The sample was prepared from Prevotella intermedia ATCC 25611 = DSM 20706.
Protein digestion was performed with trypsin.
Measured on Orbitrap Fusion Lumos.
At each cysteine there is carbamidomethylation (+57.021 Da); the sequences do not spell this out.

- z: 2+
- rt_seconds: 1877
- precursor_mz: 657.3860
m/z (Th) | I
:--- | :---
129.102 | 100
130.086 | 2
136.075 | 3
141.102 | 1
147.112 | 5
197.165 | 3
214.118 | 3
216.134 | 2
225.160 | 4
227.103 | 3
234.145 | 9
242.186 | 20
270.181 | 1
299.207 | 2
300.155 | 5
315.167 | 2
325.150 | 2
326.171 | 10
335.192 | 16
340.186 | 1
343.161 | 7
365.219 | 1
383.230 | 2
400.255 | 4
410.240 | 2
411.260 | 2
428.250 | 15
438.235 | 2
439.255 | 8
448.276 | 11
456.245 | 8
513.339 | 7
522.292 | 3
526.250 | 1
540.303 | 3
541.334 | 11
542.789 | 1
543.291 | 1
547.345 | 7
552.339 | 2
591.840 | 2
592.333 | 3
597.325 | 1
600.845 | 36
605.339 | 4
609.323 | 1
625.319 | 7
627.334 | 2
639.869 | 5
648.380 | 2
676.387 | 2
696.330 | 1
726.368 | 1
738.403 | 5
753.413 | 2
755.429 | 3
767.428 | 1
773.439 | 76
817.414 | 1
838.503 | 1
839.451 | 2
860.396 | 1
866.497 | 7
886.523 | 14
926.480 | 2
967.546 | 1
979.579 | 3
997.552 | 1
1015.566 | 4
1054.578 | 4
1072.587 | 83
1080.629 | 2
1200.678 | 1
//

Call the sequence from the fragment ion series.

The precursor ion at m/z 657.3860 carries charge 2+, so its neutral mass is 1312.757 Da.

y ladder (C-terminus first), start = water + proton (19.018):
y1 147.112: +128.094 = K
y2 234.145: +87.033 = S
y3 335.192: +101.047 = T
y4 448.276: +113.084 = L/I
y5 547.345: +99.069 = V
y6 676.387: +129.042 = E
y7 773.439: +97.052 = P
y8 886.523: +113.084 = L/I
y9 1015.566: +129.043 = E
y10 1072.587: +57.021 = G
y11 1200.678: +128.091 = K
Remainder from the last y ion to MH+: 113.09 = L/I

Series: b; read from: N-terminus; start: a proton (1.007):
b2 242.186: +241.179 = a gap consistent with K + L/I
b3 299.207: +57.021 = G
b4 428.250: +129.043 = E
b5 541.334: +113.084 = L/I
b7 767.428: +226.094 = a gap consistent with E + P
b8 866.497: +99.069 = V
b9 979.579: +113.082 = L/I
b10 1080.629: +101.050 = T
Subtracting water and the last b ion from MH+: 215.13 = a gap consistent with K + S

Answer: the peptide is LKGEIPEVITSK, with calculated mass 1312.760 Da. The masses do not tell L from I, so that choice is not read from the ladders.

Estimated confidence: 99%
Assignments:
147.112: y1
234.145: y2
335.192: y3
448.276: y4
547.345: y5
676.387: y6
773.439: y7
886.523: y8
1015.566: y9
1072.587: y10
1200.678: y11
600.845: y11²⁺
242.186: b2
299.207: b3
428.250: b4
541.334: b5
767.428: b7
866.497: b8
979.579: b9
1080.629: b10
129.102: y1-H2O
130.086: y1-NH3
216.134: y2-H2O
755.429: y7-H2O
997.552: y9-H2O
1054.578: y10-H2O
591.840: y11-H2O²⁺
592.333: y11-NH3²⁺
225.160: b2-NH3
410.240: b4-H2O
400.255: a4
513.339: a5
838.503: a8
648.380: p-H2O²⁺
227.103: int. PE
300.155: int. GEI
315.167: int. KGE
326.171: int. PEV
340.186: int. EIP
439.255: int. IPEV
540.303: int. PEVIT
627.334: int. PEVITS